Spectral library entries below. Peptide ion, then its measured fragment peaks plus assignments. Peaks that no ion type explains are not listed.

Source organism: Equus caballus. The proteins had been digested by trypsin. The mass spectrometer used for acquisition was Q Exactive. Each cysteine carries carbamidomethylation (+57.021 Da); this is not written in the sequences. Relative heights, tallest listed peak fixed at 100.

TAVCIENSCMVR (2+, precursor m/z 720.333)
133.04 27 immonium C(cam)
145.10 60 a2+
173.09 100 b2+
175.12 34 y1+
232.11 9 VC-CO internal
246.13 44 CI-CO internal
260.11 30 VC internal
272.16 19 b3+
274.12 11 CI internal
274.19 10 y2+
652.29 14 y5+
766.34 35 y6+
895.38 70 y7+
1008.46 37 y8+
1168.50 55 y9+
Confidence in the match: firm

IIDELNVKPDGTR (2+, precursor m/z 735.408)
175.12 45 y1+
199.18 78 a2+
245.08 50 DE internal
333.19 96 y3+
342.20 31 b3+
358.16 33 IDE internal
471.25 39 b4+
545.27 100 y5+
673.37 61 y6+
772.43 38 y7+
886.48 40 y8+
1243.63 49 y11+
Confidence in the match: firm

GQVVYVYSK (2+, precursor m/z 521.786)
129.10 69 y1-H2O+
130.09 15 y1-NH3+
136.08 48 immonium Y
147.11 30 y1+
169.06 51 b2-NH3+
186.09 100 b2+
216.14 4 y2-H2O+
234.15 37 y2+
268.13 7 b3-NH3+
285.16 14 b3+
362.21 36 VVY internal
397.21 38 y3+
496.28 13 y4+
659.34 19 y5+
758.42 14 y6+
857.48 7 y7+
Confidence in the match: firm

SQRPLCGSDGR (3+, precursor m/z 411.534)
112.09 20 immonium R-NH3
133.04 41 immonium C(cam)
158.09 18 y1-NH3+
175.12 20 y1+
232.14 100 y2+
347.17 14 y3+
372.20 34 b3+
434.20 13 y4+
491.22 43 y5+
509.25 16 y9++
554.34 24 a5+
582.34 25 b5+
651.26 23 y6+
Confidence in the match: firm